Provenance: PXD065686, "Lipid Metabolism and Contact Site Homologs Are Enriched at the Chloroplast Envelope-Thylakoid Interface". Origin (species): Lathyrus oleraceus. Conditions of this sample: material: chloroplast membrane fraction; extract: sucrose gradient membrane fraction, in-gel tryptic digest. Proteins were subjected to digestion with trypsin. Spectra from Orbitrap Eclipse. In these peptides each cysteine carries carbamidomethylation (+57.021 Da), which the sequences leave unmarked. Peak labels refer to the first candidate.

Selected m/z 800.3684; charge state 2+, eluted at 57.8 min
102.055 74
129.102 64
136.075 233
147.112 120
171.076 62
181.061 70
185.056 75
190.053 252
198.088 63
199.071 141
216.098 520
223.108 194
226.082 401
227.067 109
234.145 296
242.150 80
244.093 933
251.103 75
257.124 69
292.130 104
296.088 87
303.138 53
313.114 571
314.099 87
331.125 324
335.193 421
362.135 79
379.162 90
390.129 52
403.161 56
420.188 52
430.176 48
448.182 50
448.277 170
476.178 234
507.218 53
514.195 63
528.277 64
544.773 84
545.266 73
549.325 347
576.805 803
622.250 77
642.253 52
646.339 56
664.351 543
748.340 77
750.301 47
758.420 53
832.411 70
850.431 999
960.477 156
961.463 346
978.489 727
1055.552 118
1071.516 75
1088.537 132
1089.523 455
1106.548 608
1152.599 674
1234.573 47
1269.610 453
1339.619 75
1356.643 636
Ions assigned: 147.112 = y1 | 234.145 = y2 | 335.193 = y3 | 448.277 = y4 | 549.325 = y5 | 664.351 = y6 | 850.431 = y7 | 978.489 = y8 | 1106.548 = y9 | 1269.610 = y10 | 1356.643 = y11 | 244.093 = b2 | 331.125 = b3 | 622.250 = b5 | 750.301 = b6 | 129.102 = y1-H2O | 646.339 = y6-H2O | 960.477 = y8-H2O | 961.463 = y8-NH3 | 1088.537 = y9-H2O | 1089.523 = y9-NH3 | 544.773 = y9-H2O++ | 545.266 = y9-NH3++ | 1339.619 = y11-NH3 | 226.082 = b2-H2O | 227.067 = b2-NH3 | 313.114 = b3-H2O | 314.099 = b3-NH3 | 476.178 = b4-H2O | 216.098 = a2 | 223.108 = int(SY-CO) | 251.103 = int(SY) | 257.124 = int(QQ) | 292.130 = int(YQ) | 379.162 = int(SYQ) | 403.161 = int(WDT) | 420.188 = int(YQQ) | 507.218 = int(SYQQ) | 102.055 = immonium E | 136.075 = immonium Y
Peptide: NESYQQWDTLTSK
Posterior probability: 99%
Modified residues: none; Chemical formula: C69H102N18O26; Precursor error: +0.6 ppm; Explained intensity: 78%; Backbone bonds with an ion: 11 of 12; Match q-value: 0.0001; Species: Pisum sativum